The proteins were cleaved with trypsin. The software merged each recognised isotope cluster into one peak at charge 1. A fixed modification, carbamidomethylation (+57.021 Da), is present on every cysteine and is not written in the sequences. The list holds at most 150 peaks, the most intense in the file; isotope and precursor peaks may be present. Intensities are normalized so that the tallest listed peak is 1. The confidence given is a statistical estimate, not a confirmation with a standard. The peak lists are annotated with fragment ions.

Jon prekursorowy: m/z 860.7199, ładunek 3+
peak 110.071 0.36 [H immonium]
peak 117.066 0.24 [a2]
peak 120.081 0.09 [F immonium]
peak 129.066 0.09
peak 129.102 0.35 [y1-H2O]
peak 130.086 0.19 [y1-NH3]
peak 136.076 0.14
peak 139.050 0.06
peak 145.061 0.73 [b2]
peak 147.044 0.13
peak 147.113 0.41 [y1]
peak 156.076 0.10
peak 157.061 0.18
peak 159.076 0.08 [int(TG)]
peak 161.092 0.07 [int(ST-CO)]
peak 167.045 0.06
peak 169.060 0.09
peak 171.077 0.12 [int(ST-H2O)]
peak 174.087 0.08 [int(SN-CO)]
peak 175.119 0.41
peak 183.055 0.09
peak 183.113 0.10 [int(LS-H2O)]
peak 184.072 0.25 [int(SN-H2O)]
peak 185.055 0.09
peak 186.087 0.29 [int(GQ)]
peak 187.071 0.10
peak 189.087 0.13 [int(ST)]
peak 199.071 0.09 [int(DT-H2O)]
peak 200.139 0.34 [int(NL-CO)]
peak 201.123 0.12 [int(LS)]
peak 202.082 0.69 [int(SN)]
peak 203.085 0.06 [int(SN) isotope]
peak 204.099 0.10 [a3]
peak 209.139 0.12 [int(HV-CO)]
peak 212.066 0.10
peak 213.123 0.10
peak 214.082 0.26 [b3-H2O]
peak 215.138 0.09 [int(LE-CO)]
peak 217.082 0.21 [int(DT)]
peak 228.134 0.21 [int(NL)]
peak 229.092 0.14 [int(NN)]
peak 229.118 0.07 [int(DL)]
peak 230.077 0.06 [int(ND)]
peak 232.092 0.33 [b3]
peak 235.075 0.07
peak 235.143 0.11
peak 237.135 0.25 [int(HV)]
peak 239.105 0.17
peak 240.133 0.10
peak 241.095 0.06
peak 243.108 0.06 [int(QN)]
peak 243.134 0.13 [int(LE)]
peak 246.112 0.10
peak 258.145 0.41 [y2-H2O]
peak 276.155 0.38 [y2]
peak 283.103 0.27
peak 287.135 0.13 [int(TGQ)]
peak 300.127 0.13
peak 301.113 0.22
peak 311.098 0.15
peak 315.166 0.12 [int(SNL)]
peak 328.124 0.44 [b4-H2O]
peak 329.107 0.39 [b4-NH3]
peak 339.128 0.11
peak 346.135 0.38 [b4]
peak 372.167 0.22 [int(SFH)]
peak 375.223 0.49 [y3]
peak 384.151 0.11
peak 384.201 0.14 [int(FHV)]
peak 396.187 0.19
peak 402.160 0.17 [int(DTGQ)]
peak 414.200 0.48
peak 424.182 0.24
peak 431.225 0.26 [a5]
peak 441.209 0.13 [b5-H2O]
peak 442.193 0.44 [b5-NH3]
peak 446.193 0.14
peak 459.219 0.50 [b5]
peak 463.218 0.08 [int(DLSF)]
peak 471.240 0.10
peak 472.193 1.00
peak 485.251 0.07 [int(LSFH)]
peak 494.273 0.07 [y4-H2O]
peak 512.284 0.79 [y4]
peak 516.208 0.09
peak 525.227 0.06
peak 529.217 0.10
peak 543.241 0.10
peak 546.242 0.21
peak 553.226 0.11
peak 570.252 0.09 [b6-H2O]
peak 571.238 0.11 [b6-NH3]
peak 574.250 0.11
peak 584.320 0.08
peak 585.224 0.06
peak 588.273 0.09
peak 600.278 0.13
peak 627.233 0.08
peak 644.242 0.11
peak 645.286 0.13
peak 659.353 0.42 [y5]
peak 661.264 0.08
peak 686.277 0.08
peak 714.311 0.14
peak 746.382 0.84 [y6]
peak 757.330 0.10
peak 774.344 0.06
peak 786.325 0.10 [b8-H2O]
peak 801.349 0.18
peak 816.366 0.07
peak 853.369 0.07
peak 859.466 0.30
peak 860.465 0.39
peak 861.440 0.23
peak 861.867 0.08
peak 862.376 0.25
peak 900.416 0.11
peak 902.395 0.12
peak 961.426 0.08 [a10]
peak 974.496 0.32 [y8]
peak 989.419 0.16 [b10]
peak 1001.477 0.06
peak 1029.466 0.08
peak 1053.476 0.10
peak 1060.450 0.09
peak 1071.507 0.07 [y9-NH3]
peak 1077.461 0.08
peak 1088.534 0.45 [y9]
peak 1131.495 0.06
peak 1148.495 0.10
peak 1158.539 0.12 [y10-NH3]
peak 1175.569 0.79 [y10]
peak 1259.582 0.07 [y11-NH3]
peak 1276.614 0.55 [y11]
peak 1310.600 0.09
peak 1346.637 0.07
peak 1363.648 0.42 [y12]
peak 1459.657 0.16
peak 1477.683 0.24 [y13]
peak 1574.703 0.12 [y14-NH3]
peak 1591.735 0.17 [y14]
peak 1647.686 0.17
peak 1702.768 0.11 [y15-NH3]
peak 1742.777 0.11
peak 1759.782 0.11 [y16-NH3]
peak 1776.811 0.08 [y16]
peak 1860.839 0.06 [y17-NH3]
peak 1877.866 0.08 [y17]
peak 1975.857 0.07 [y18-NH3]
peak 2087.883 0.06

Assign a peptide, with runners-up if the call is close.
1. SGSNLEDTGQNNSTSNDLSFHVEK (very high)

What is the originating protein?
Probable arginine--tRNA ligase, mitochondrial (LOC118263232, A0A9R0CVW5, Spodoptera frugiperda), residues 46 to 69.